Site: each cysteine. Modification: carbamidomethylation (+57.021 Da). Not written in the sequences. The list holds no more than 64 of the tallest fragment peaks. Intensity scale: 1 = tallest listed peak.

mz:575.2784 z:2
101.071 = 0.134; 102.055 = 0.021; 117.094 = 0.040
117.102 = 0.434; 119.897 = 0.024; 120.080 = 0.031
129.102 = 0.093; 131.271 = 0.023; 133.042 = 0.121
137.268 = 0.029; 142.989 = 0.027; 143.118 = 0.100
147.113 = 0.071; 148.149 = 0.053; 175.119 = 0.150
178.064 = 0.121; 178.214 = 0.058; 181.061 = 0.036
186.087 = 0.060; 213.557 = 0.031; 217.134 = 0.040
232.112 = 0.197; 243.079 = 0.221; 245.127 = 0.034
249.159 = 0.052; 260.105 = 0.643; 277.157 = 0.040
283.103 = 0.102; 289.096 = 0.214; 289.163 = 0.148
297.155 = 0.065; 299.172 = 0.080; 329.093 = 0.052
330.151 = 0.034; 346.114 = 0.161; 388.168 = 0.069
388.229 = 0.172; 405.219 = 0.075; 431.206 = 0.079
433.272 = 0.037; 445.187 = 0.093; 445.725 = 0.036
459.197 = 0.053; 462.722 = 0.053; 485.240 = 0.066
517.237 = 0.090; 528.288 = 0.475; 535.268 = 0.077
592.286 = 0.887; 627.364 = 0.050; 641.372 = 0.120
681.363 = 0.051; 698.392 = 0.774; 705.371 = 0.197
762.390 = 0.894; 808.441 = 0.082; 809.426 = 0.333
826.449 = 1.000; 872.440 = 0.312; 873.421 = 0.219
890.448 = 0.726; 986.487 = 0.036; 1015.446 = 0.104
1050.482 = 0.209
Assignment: VCQGIGM[+15.9949]VNR
Assignment confidence: 0.99
Mods: oxidation on M7; Backbone bonds with an ion: 9 of 9; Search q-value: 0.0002; Neutral mass: 1148.542 Da
What each peak is:
101.071 = 0.134 immonium Q; 102.055 = 0.021 unassigned; 117.094 = 0.040 unassigned
117.102 = 0.434 unassigned; 119.897 = 0.024 unassigned; 120.080 = 0.031 unassigned
129.102 = 0.093 unassigned; 131.271 = 0.023 unassigned; 133.042 = 0.121 immonium C(cam)
137.268 = 0.029 unassigned; 142.989 = 0.027 unassigned; 143.118 = 0.100 unassigned
147.113 = 0.071 unassigned; 148.149 = 0.053 unassigned; 175.119 = 0.150 y1
178.064 = 0.121 unassigned; 178.214 = 0.058 unassigned; 181.061 = 0.036 unassigned
186.087 = 0.060 QG internal; 213.557 = 0.031 unassigned; 217.134 = 0.040 unassigned
232.112 = 0.197 a2; 243.079 = 0.221 unassigned; 245.127 = 0.034 unassigned
249.159 = 0.052 unassigned; 260.105 = 0.643 b2; 277.157 = 0.040 unassigned
283.103 = 0.102 unassigned; 289.096 = 0.214 CQ internal; 289.163 = 0.148 y2
297.155 = 0.065 unassigned; 299.172 = 0.080 QGI internal; 329.093 = 0.052 unassigned
330.151 = 0.034 unassigned; 346.114 = 0.161 unassigned; 388.168 = 0.069 b3
388.229 = 0.172 y3; 405.219 = 0.075 unassigned; 431.206 = 0.079 unassigned
433.272 = 0.037 unassigned; 445.187 = 0.093 b4; 445.725 = 0.036 y8^2
459.197 = 0.053 unassigned; 462.722 = 0.053 unassigned; 485.240 = 0.066 unassigned
517.237 = 0.090 y9-17^2; 528.288 = 0.475 y5-64; 535.268 = 0.077 y4
592.286 = 0.887 y5; 627.364 = 0.050 unassigned; 641.372 = 0.120 y6-64
681.363 = 0.051 unassigned; 698.392 = 0.774 y7-64; 705.371 = 0.197 y6
762.390 = 0.894 y7; 808.441 = 0.082 unassigned; 809.426 = 0.333 unassigned
826.449 = 1.000 y8-64; 872.440 = 0.312 unassigned; 873.421 = 0.219 y8-17
890.448 = 0.726 y8; 986.487 = 0.036 y9-64; 1015.446 = 0.104 unassigned
1050.482 = 0.209 y9

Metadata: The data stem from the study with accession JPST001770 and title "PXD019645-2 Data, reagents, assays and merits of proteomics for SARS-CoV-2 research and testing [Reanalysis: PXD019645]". Proteins were proteolysed with trypsin. Which instrument? Orbitrap Fusion Lumos.